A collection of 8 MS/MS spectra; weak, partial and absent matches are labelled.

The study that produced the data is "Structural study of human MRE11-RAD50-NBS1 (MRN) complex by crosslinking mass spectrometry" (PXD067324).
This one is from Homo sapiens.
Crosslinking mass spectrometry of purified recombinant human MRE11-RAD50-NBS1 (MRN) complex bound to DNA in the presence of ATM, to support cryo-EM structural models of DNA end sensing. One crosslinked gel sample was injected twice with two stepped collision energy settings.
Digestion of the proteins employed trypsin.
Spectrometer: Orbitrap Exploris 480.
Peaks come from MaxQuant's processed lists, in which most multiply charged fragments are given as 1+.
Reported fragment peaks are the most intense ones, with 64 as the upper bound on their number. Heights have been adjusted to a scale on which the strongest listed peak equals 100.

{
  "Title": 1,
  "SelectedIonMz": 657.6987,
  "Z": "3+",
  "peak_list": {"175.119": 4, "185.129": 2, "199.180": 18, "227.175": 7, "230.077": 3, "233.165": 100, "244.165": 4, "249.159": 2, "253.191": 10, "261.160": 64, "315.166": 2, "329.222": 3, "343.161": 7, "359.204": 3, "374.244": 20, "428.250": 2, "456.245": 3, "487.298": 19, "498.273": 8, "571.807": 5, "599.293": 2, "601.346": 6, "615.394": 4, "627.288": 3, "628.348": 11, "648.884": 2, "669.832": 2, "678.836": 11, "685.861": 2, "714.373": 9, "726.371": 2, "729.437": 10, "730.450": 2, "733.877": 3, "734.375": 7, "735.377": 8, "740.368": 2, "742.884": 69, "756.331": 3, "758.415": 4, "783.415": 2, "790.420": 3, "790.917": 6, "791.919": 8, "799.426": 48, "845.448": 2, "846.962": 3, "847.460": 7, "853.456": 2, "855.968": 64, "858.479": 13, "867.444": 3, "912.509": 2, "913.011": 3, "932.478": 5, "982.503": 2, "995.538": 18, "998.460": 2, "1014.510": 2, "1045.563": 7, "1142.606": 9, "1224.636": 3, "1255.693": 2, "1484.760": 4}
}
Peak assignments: 233.165 (a2) | 261.160 (b2) | 855.968 (y15++) | 799.426 (y14++) | 374.244 (b3) | 487.298 (y4) | 995.538 (y8) | 199.180 (int IL-CO) | 858.479 (y7) | 628.348 (y10++) | 729.437 (y6) | 714.373 (y12++) | 1142.606 (y9) | 498.273 (y8++) | 227.175 (int IL) | 847.460 (y15-NH3++) | 343.161 (int LGGD) | 790.917 (y14-NH3++) | 571.807 (y9++) | 615.394 (y5) | 1484.760 (y13) | 230.077 (int GGD) | 846.962 (y15-H2O++) | 790.420 (y14-H2O++) | 1224.636 (b11-H2O) | 733.877 (y13-H2O++) | 913.011 (y16++ isotope) | 685.861 (y11++) | 912.509 (y16++) | 1255.693 (y10)
ID: FILLGGDLFHENKPSRK
Match probability: 0.99
Other candidates: none in contention

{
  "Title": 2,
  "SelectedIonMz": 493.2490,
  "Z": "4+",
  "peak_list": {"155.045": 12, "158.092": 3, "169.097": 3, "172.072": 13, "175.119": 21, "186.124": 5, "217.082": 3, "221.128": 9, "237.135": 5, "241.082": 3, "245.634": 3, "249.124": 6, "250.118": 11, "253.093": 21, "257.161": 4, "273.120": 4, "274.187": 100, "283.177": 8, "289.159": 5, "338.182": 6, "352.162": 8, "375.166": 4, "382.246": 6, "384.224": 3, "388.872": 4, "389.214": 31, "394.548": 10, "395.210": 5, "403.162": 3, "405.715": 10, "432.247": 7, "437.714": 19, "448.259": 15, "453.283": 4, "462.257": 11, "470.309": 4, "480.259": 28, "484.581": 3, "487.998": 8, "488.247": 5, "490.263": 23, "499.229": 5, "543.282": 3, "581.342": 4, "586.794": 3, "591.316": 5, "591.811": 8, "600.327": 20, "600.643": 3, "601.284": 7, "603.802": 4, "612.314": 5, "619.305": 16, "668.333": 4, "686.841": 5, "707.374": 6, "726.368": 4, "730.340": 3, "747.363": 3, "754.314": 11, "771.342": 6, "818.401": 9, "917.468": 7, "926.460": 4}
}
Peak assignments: 274.187 (y2) | 389.214 (y3) | 490.263 (y4) | 175.119 (y1) | 253.093 (int HD) | 600.327 (y10++) | 619.305 (y5) | 172.072 (b2) | 155.045 (b2-NH3) | 754.314 (b7-NH3) | 221.128 (int TF-CO) | 818.401 (y7) | 352.162 (int VHD) | 283.177 (int PK(+57.02)) | 591.811 (y10-NH3++) | 917.468 (y8) | 249.124 (int TF) | 771.342 (b7) | 382.246 (int PK(+57.02)V) | 237.135 (int VH) | 591.316 (y10-H2O++) | 499.229 (int FVHD) | 612.314 (b11++) | 726.368 (y12++) | 603.802 (b11-NH3++) | 453.283 (int PK(+57.02)VA) | 257.161 (y2-NH3) | 581.342 (int PK(+57.02)VAQ) | 273.120 (b3) | 158.092 (y1-NH3) | 730.340 (y6-NH3) | 484.581 (y12+++) | 245.634 (y4++) | 403.162 (b4-NH3) | 543.282 (y9-NH3++) | 747.363 (y6) | 217.082 (int TD)
ID: GNTFVHDPK(+57.02)VAQETDVR
Match probability: 0.70
Other candidates: none in contention

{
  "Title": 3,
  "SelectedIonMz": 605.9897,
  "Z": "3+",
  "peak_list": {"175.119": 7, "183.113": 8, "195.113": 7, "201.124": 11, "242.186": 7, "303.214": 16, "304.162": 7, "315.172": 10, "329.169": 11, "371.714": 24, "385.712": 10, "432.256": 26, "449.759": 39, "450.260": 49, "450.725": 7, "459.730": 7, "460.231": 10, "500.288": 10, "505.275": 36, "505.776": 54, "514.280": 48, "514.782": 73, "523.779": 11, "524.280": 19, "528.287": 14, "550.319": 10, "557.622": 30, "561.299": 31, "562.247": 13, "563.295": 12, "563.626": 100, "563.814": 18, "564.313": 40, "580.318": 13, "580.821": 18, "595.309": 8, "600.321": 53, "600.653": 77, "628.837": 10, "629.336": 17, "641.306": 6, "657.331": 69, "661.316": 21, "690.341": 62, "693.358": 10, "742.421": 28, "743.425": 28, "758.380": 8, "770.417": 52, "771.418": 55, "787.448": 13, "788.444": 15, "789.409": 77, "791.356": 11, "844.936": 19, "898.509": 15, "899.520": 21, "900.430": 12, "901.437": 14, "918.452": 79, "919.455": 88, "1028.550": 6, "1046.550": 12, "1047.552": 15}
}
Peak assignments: 919.455 (y8 isotope) | 918.452 (y8) | 789.409 (y7) | 600.653 (p-NH3+++ isotope) | 600.321 (p-NH3+++) | 770.417 (b7) | 514.280 (b9++) | 449.759 (b8++) | 505.275 (b9-H2O++) | 742.421 (a7) | 898.509 (b8) | 1047.552 (y9 isotope) | 1046.550 (y9) | 201.124 (b2) | 523.779 (y9++) | 385.712 (b7++) | 183.113 (b2-H2O) | 175.119 (y1) | 450.725 (y8-H2O++) | 459.730 (y8++) | 195.113 (y3++)
ID: VTAERNVKQ(+0.98)ASLQ(+0.98)VDR
Match probability: 0.60
Other candidates: none in contention

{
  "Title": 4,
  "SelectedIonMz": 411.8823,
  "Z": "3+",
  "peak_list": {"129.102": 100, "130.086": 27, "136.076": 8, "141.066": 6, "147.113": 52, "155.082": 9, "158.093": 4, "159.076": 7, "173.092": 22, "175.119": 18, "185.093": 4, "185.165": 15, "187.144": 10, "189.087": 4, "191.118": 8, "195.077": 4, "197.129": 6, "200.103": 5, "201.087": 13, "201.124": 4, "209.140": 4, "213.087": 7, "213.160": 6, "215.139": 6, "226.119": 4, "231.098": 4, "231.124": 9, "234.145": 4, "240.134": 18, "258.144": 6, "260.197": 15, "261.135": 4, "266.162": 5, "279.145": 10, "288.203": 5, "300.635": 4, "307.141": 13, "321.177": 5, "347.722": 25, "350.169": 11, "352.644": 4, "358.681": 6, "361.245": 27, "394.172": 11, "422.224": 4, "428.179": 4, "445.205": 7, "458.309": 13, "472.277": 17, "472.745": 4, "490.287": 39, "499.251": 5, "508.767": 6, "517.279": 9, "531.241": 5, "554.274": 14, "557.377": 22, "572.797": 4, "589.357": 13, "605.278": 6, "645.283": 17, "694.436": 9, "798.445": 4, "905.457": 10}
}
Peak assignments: 129.102 (y1-H2O) | 147.113 (y1) | 490.287 (y4) | 130.086 (y1-NH3) | 361.245 (y3) | 173.092 (a2) | 472.277 (y4-H2O) | 645.283 (b6) | 260.197 (y2) | 589.357 (y5) | 201.087 (b2) | 905.457 (y8) | 517.279 (y9++) | 445.205 (int KN(+0.98)SN) | 508.767 (y9-NH3++) | 531.241 (b5) | 572.797 (y10-H2O++)
ID: AEKN(+0.98)SNVETLK
Match probability: 0.90
Other candidates: AEKNSN(+0.98)VETLK 0.05
Positional isomers that this scan does not fully resolve.

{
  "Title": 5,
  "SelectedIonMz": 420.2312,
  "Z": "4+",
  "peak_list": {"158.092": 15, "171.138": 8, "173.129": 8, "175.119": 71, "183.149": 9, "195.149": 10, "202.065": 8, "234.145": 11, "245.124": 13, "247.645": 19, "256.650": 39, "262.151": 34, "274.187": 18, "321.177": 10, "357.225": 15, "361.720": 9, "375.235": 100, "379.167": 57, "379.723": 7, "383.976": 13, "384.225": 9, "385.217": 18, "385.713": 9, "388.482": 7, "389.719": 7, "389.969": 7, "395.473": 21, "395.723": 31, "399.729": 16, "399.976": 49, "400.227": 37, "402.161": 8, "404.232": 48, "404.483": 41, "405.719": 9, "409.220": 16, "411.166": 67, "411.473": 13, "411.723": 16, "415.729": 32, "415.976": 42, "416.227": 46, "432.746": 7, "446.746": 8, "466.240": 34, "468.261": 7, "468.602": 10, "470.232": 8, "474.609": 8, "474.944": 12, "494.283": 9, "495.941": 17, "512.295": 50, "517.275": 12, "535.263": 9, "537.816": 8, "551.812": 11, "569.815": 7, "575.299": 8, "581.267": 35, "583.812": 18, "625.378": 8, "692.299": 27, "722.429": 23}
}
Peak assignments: no assignments
ID: unknown

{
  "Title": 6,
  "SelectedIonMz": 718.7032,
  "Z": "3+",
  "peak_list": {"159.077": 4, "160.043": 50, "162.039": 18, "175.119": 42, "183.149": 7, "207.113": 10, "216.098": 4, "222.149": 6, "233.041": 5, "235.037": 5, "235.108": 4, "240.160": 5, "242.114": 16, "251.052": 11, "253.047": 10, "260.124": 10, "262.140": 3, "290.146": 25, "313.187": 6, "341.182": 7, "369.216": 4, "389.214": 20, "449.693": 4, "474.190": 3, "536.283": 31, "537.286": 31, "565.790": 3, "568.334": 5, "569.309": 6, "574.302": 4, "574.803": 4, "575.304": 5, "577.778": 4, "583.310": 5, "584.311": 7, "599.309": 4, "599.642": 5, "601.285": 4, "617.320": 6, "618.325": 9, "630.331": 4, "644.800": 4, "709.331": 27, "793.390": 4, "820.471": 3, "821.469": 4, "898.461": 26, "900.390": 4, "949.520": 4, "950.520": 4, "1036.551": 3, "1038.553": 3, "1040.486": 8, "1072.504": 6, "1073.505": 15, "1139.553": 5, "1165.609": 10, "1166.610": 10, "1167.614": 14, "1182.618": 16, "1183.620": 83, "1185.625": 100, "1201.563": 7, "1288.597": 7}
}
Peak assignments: 175.119 (y1) | 898.461 (y16++) | 242.114 (b3-H2O) | 260.124 (b3) | 1040.486 (y9) | 341.182 (b4-H2O) | 568.334 (y5) | 1139.553 (y10) | 159.077 (b2) | 793.390 (y14++)
ID: TGTVPIGEFLVNNEDGAHKR
Match probability: 0.90
Other candidates: none in contention

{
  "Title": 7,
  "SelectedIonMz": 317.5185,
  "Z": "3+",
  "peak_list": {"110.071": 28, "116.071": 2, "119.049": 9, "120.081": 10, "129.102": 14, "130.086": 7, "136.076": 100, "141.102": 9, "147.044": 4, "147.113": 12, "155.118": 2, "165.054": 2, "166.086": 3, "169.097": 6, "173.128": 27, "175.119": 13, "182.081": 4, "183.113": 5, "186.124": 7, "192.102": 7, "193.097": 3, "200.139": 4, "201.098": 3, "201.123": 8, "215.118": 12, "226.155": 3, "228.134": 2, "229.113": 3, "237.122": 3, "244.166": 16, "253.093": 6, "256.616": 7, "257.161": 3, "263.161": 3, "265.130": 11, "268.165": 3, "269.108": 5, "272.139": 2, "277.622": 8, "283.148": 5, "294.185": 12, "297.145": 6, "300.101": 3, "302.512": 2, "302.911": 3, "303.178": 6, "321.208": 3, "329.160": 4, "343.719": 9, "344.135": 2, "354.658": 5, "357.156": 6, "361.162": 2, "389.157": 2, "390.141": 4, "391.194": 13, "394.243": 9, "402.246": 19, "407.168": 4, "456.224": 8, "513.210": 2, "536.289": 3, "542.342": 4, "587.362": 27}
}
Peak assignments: 136.076 (immonium Y) | 587.362 (y4) | 402.246 (y3) | 175.119 (y1) | 294.185 (y4++) | 394.243 (y6++) | 343.719 (y5++) | 303.178 (y2) | 237.122 (a2)
ID: YTVK(+57.02)VQR
Match probability: 0.90
Other candidates: none in contention

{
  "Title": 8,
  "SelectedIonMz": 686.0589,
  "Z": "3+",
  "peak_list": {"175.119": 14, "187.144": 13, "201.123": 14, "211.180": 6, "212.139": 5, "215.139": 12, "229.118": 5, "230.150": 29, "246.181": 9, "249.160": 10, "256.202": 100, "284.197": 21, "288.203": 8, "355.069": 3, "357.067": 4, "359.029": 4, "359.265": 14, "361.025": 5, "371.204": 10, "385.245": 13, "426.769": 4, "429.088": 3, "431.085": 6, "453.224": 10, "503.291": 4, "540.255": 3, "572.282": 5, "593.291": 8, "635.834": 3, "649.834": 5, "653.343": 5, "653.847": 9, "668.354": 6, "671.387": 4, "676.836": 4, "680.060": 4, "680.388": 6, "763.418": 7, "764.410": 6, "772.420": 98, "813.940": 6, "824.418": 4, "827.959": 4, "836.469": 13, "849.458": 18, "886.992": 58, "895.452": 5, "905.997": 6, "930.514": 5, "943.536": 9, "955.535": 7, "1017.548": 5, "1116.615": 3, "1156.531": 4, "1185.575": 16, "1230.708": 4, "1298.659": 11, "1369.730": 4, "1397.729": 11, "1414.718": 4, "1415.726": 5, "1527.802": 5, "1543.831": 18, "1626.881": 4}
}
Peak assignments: 256.202 (a2) | 772.420 (y14++) | 886.992 (y16++) | 230.150 (int TK) | 284.197 (b2) | 1543.831 (y14) | 849.458 (b15++) | 201.123 (int VE-CO) | 359.265 (y3) | 187.144 (int IT-CO) | 836.469 (y15++) | 385.245 (b3) | 215.139 (int IT) | 246.181 (y2) | 943.536 (y17++) | 955.535 (b17++) | 763.418 (y14-H2O++) | 905.997 (b16++) | 212.139 (int TK-H2O) | 229.118 (int VE) | 680.060 (p-H2O+++) | 1230.708 (y11) | 827.959 (y15-NH3++)
ID: (+57.02)-LITKPSEGTTLRVEDLVK
Match probability: 0.80
Other candidates: none in contention